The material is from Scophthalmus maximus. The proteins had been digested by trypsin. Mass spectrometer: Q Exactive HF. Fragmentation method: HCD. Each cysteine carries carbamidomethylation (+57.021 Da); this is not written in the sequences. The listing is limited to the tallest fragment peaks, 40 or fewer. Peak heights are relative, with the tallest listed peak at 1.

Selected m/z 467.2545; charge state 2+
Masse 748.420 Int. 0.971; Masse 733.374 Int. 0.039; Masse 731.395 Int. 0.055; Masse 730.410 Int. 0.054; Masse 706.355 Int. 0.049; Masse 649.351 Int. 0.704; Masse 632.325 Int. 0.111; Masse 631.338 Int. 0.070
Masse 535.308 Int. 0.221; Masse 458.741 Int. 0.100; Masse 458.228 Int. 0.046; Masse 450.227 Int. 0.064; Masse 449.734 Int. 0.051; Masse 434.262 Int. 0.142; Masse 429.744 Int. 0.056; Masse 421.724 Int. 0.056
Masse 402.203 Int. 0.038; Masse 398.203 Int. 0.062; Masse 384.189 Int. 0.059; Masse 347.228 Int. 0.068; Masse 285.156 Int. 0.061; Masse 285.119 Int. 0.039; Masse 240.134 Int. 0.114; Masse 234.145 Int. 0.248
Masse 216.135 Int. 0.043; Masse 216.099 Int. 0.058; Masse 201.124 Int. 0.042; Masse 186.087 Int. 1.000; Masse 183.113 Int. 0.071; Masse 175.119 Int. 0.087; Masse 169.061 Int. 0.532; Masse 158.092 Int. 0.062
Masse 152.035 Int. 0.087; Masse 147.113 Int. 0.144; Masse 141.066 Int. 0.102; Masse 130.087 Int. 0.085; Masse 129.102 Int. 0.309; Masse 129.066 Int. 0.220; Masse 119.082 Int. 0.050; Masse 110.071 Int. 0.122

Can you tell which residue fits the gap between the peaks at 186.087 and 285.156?
The match is valine (V): gap 99.069, residue mass 99.068.

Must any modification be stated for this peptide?
No, none.

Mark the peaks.
147.113 y1
234.145 y2
347.228 y3
434.262 y4
535.308 y5
649.351 y6
748.420 y7
186.087 b2
285.156 b3
129.102 y1-18
130.087 y1-17
216.135 y2-18
631.338 y6-18
632.325 y6-17
730.410 y7-18
731.395 y7-17
169.061 b2-17
158.092 a2
458.741 parent-17^2
183.113 int(SI-18)
201.124 int(SI)
216.099 int(NT)

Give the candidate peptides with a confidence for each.
GQVNTSISK
ID confidence: secure

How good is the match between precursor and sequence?
Using the theoretical m/z of 467.2536, one obtains an error of +1.9 ppm.

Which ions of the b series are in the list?
b2 and b3.